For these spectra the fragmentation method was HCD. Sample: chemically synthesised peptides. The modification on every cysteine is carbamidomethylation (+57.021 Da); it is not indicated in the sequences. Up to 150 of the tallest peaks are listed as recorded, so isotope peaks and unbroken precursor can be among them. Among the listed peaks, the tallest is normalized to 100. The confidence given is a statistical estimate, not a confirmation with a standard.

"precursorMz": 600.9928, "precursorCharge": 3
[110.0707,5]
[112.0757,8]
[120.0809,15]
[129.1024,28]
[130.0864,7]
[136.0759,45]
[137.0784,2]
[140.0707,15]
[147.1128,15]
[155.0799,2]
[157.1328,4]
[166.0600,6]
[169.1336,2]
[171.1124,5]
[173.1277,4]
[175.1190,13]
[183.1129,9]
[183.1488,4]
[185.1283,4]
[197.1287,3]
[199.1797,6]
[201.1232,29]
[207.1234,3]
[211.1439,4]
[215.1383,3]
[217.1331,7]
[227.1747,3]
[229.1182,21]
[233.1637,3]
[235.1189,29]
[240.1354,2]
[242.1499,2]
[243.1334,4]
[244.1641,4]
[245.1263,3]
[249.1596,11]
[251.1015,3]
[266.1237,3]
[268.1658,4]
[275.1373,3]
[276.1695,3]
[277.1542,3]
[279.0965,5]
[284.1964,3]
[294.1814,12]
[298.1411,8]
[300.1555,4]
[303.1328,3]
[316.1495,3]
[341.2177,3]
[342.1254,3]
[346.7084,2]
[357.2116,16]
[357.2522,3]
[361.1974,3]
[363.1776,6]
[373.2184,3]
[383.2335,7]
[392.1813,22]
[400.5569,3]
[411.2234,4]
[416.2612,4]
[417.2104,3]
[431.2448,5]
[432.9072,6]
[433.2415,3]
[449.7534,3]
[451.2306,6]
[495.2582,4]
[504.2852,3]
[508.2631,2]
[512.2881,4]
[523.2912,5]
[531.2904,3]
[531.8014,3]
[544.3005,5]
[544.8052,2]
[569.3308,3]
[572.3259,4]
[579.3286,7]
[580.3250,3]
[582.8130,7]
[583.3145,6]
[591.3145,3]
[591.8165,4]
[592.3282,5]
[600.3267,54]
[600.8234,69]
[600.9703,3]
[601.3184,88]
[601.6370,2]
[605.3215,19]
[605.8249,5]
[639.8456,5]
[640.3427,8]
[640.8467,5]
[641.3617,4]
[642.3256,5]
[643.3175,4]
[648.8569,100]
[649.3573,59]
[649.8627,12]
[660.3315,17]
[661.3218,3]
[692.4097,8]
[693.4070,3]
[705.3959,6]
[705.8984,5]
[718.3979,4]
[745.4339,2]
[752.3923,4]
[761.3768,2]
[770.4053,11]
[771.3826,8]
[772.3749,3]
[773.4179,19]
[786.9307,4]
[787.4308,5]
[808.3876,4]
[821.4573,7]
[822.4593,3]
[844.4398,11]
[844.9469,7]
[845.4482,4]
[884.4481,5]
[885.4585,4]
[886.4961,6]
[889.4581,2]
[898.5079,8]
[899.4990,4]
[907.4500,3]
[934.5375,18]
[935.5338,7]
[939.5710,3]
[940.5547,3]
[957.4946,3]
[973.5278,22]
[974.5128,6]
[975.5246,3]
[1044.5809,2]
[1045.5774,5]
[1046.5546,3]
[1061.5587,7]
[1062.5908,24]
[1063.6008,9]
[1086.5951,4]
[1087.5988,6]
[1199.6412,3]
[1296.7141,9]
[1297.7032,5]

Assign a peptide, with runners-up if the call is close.
LDYIPHQLELKFER
Match confidence: confident

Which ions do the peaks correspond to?
648.8569: y(10)^2+; 649.3573: y(10)^2+ 13C; 136.0759: imm. Y; 235.1189: internal PH; 201.1232: a(2); 1062.5908: y(8); 392.1813: b(3); 229.1182: b(2); 934.5375: y(7); 120.0809: imm. F; 175.1190: y(1); 649.8627: y(10)^2+ 13C2; 844.4398: y(13)^2+; 249.1596: internal YI-CO; 1296.7141: y(10); 1063.6008: y(8) 13C; 640.3427: y(10)-NH3^2+; 692.4097: y(5); 579.3286: y(4); 935.5338: y(7) 13C; 821.4573: y(6); 844.9469: y(13)^2+ 13C; 363.1776: internal PHQ; 705.3959: y(11)^2+; 451.2306: y(3); 639.8456: y(10)-H2O^2+; 640.8467: y(10)-NH3^2+ 13C; 110.0707: imm. H; 787.4308: y(12)^2+ 13C; 705.8984: y(11)^2+ 13C; 1045.5774: y(8)-NH3; 279.0965: internal DY; 523.2912: y(8)-NH3^2+; 591.8165: y(9)-NH3^2+; 183.1488: internal IP-CO; 211.1439: internal IP; 845.4482: y(13)^2+ 13C2; 786.9307: y(12)^2+; 243.1334: internal LE; 693.4070: y(5) 13C; 531.8014: y(8)^2+; 251.1015: internal DY-CO; 207.1234: internal PH-CO; 277.1542: internal YI; 266.1237: internal HQ; 822.4593: y(6) 13C; 276.1695: internal KF; 215.1383: internal LE-CO; 1044.5809: y(8)-H2O; 242.1499: internal QL; 346.7084: y(5)^2+; 137.0784: imm. Y 13C

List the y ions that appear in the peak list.
y1, y3, y4, y5, y6, y7, y8, y10, y11, y12 and y13.

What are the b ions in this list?
b2 and b3.

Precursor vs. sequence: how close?
Error in ppm: -0.2 (calculated m/z 600.9929).

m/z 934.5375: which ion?
The peak at m/z 934.5375 is assigned to y(7), which represents the last 7 residues (LELKFER), charge 1+.